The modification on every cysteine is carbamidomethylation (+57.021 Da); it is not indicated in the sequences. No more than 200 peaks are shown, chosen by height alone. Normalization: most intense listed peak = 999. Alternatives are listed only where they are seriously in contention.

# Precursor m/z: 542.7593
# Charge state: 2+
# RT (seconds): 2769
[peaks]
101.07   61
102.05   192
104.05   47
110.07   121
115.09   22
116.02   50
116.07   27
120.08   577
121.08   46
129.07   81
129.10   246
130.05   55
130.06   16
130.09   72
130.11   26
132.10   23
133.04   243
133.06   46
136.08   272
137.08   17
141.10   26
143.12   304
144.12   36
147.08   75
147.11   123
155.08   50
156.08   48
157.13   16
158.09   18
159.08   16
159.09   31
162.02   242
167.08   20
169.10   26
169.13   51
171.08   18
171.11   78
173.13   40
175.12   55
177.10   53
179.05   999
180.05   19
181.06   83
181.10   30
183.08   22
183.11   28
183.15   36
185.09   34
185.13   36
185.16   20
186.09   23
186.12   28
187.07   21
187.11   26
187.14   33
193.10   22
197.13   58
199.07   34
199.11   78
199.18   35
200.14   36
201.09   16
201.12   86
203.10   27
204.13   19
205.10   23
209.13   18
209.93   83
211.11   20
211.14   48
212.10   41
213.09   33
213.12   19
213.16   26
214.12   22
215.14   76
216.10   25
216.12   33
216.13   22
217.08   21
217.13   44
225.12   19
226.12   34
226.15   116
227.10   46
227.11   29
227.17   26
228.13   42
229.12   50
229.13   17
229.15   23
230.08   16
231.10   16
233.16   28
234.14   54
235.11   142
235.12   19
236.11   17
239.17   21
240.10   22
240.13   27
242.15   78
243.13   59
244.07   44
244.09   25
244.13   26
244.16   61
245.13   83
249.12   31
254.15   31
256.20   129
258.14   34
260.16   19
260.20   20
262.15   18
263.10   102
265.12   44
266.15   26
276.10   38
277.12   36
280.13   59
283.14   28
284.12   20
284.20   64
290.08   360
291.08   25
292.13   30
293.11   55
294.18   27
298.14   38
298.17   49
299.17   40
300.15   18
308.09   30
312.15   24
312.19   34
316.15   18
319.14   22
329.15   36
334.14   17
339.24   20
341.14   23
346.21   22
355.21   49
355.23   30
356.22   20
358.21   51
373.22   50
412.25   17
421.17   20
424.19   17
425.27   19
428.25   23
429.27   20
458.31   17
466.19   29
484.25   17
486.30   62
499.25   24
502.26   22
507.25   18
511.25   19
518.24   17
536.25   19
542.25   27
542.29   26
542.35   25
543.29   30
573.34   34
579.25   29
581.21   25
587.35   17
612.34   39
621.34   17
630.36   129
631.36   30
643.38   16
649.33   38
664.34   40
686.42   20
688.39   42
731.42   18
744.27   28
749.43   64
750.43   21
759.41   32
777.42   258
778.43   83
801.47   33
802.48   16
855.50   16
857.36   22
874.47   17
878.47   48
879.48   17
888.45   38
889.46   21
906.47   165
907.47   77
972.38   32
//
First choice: KPFLSGFEC (firm, 99%)
Mods: only the fixed ones
Calculated mass: 1083.5059 Da
Mass error: -1.7 ppm
Intensity explained: 38%
Bonds covered: 7 of 8
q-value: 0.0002
Measured neutral mass: 1083.504 Da
Specificity: one end was not made by the enzyme
Order not fixed by the main ion series: K1-P2
Fragment ions: [(102.05, "E immonium"), (120.08, "F immonium"), (121.08, "F immonium 13C"), (133.04, "C(cam) immonium"), (179.05, "y1"), (180.05, "y1 13C"), (209.13, "b2-NH3"), (226.15, "b2"), (240.13, "internal LSG-H2O"), (258.14, "internal LSG"), (290.08, "y2-H2O"), (291.08, "y2-H2O 13C"), (292.13, "internal SGF"), (308.09, "y2"), (334.14, "internal GFE"), (355.21, "b3-H2O"), (356.22, "b3-H2O 13C"), (358.21, "internal PFL"), (373.22, "b3"), (421.17, "internal SGFE"), (458.31, "a4"), (486.30, "b4"), (502.26, "internal PFLSG"), (573.34, "b5"), (612.34, "b6-H2O"), (630.36, "b6"), (631.36, "b6 13C"), (649.33, "internal PFLSGF"), (749.43, "a7"), (750.43, "a7 13C"), (759.41, "b7-H2O"), (777.42, "b7"), (778.43, "b7 13C"), (878.47, "a8"), (879.48, "a8 13C"), (888.45, "b8-H2O"), (889.46, "b8-H2O 13C"), (906.47, "b8"), (907.47, "b8 13C")]

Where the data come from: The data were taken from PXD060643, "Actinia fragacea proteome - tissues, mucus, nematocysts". In terms of species, the sample is from Actinia fragacea. Conditions of this sample: extract: SDT buffer protein extract, trypsin digest. Proteolysis: trypsin. Spectra were acquired by HCD fragmentation; the instrument was Q Exactive HF.